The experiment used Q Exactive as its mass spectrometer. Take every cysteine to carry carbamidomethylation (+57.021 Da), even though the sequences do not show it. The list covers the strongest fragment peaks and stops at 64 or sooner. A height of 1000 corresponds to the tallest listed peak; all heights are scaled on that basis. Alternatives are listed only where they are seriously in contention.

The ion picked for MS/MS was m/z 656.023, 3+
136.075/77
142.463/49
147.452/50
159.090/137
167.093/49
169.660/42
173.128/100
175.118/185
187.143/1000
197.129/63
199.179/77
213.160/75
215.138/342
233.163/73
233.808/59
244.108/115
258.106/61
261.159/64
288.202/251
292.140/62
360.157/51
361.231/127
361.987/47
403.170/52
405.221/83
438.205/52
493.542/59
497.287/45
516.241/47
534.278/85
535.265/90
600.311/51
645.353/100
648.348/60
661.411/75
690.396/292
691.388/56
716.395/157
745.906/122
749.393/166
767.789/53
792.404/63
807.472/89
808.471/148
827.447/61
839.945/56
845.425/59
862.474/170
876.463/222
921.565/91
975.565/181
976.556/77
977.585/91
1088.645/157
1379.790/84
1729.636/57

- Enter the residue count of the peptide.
  Peptide length = 17 residues.

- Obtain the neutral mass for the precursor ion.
  Take the m/z, subtract 1.00728, multiply what remains by 3, and you get 1965.047 Da.

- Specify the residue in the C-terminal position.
  It is arginine (R).

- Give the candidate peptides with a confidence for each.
  TLGWEPGHLLLTICTVR
Probability: 0.99

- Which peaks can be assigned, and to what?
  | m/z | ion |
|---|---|
| 175.118 | y_1+ |
| 535.265 | y_4+ |
| 648.348 | y_5+ |
| 749.393 | y_6+ |
| 862.474 | y_7+ |
| 975.565 | y_8+ |
| 1088.645 | y_9+ |
| 1379.790 | y_12+ |
| 690.396 | y_12++ |
| 876.463 | y_15++ |
| 215.138 | b_2+ |
| 716.395 | b_13++ |
| 745.906 | y_13-H2O++ |
| 197.129 | b_2-H2O+ |
| 187.143 | a_2+ |
| 244.108 | GW internal |
| 292.140 | PGH internal |
| 405.221 | PGHL internal |
| 159.090 | imm(W) |
| 976.556 | y_8+ 13C |

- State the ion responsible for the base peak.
  m/z: 187.143 | Ion: a_2+ | Description: the first 2 residues (TL), charge 1+, minus CO